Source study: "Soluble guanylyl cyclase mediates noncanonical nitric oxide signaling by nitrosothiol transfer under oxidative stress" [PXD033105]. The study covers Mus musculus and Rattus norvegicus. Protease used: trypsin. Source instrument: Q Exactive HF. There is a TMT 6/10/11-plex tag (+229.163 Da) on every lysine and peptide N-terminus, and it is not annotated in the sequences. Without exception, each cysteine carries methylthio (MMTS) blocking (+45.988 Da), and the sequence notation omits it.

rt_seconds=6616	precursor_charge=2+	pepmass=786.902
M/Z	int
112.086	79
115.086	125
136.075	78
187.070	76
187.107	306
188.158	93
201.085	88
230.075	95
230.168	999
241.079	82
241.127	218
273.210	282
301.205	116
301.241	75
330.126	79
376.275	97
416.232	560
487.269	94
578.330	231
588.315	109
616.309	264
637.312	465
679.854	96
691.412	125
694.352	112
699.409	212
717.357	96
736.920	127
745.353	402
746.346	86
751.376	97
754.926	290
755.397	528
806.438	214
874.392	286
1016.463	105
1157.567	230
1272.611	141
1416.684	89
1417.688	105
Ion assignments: 187.107 y2, 699.409 y7, 1157.567 y11, 1272.611 y12, 301.205 b1, 416.232 b2, 487.269 b3, 616.309 b4, 745.353 b5, 874.392 b6, 1016.463 b8, 637.312 b10²⁺, 273.210 a1, 588.315 a4, 717.357 a5, 187.070 internal DA, 201.085 internal AE, 330.126 internal AEE, 112.086 imm R-NH3, 230.168 cleaved tag
Suggested sequence: ADAEEEAATRIPA
Assignment confidence: 0.99
Not ruled out: none in contention
PTMs: only the fixed ones
Chemical formula: C63[13C]4H110N17[15N]O25
Share of listed intensity explained: 63%
Measured neutral mass: 1571.789 Da
Order not shown by the fragments: T9-R10, P12-A13